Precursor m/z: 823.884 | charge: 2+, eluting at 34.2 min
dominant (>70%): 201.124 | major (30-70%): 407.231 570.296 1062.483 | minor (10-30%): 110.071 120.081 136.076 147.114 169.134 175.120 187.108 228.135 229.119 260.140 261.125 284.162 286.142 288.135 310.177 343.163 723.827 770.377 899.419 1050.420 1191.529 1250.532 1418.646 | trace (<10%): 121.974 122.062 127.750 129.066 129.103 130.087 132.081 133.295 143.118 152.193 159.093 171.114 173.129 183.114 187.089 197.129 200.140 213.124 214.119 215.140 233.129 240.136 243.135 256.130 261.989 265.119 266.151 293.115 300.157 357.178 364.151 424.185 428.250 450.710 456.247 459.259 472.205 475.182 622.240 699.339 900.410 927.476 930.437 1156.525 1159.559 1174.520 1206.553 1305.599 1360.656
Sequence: DIGGLEYEAEYPYK
Match probability: 0.99
Mods: none | Monoisotopic mass: 1645.7512 Da | Share of listed intensity explained: 61% | Cleavages seen: 12 of 13 | Neutral mass: 1645.753 Da
Assigned peaks: 129.103 = y1-H2O; 130.087 = y1-NH3; 136.076 = immonium Y; 143.118 = int(IG-CO); 147.114 = y1; 171.114 = int(IG); 201.124 = a2; 215.140 = int(LE-CO); 228.135 = int(IGG); 229.119 = b2; 233.129 = int(YP-CO); 243.135 = int(LE); 261.125 = int(YP); 265.119 = int(EY-CO); 286.142 = b3; 293.115 = int(EY); 300.157 = int(GLE); 310.177 = y2; 343.163 = b4; 357.178 = int(GGLE); 364.151 = int(YEA); 407.231 = y3; 428.250 = a5; 456.247 = b5; 570.296 = y4; 699.339 = y5; 770.377 = y6; 899.419 = y7; 1062.483 = y8; 1191.529 = y9; 1418.646 = y12

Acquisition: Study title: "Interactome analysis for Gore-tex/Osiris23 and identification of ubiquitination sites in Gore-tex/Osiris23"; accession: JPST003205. This one is from Drosophila melanogaster. Sample conditions: strain: Schneider 2 (S2) cells; material: cultured cells; medium: Sf-900II serum-free medium. The proteins were cleaved with trypsin.